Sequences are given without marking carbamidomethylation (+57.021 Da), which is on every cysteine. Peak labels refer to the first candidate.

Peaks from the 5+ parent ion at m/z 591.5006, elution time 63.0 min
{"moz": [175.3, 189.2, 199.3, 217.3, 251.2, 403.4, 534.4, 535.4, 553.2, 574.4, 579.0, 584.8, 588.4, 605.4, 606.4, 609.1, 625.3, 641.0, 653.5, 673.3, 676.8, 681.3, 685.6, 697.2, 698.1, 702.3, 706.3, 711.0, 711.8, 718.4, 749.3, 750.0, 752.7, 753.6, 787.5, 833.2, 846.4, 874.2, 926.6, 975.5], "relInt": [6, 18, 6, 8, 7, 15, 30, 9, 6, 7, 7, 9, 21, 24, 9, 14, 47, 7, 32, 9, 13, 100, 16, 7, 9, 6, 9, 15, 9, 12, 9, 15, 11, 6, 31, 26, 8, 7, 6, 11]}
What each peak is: 175.3 -> y1 +R, 403.4 -> y3 +VE, 534.4 -> y4 +M, 605.4 -> y5 +A, 718.4 -> y6 +L, 846.4 -> y7 +Q, 975.5 -> y8 +E, 609.1 -> y10^2 +LK, 787.5 -> y20^3, 217.3 -> b2 +DT, 199.3 -> b2-18, 189.2 -> a2, 535.4 -> y4 M+1, 606.4 -> y5 M+1
Possible identities:
#1 DTQIHLDDALRSQEDLKEQLAMVER	50%
#2 DTQLHLDDALRSQEDLKEQLAMVER	50%
These differ only by I and L, which have the same mass.

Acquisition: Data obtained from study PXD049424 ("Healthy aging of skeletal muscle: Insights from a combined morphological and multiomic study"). The sample was prepared from Homo sapiens. Digestion was done with trypsin. Note that the data were acquired on Orbitrap Fusion Lumos with HCD fragmentation. The fragment scans are low resolution (about ±0.5 m/z).